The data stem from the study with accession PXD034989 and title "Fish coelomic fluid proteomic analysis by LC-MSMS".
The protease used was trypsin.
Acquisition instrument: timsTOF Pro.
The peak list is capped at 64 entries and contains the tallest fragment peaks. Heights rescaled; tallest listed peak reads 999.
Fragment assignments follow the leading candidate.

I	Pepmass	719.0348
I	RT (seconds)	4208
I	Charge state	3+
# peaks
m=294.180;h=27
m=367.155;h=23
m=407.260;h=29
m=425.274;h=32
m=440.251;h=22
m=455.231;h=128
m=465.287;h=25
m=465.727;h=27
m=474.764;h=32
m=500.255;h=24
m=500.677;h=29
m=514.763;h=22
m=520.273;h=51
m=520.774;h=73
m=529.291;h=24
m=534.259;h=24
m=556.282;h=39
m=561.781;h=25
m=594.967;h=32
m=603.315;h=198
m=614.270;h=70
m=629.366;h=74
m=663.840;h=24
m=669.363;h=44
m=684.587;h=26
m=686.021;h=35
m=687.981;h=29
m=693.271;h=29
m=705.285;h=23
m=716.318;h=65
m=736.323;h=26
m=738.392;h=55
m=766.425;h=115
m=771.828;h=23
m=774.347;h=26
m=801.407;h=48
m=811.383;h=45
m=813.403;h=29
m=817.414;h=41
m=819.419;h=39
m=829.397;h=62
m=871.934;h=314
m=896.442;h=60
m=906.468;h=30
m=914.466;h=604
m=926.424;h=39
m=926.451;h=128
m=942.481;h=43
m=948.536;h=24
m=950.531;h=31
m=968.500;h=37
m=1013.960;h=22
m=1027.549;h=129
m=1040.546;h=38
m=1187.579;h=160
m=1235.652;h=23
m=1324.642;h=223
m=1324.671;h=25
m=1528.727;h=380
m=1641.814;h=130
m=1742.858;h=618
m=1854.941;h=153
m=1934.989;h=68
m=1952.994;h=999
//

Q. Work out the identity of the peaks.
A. 603.32 [y_5], 817.41 [y_7 +VD], 914.47 [y_8 +P], 1027.55 [y_9 +L], 1187.58 [y_10 +C(cam)], 1324.64 [y_11 +H], 1528.73 [y_13 +GF], 1641.81 [y_14 +I], 1742.86 [y_15 +T], 871.93 [y_15++], 1952.99 [y_17 +PI], 1934.99 [y_17-H2O], 425.27 [int PITI], 629.37 [int PITIGF]

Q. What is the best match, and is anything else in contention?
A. TTPITIGFHC(cam)LPVDSNLNR - 0.99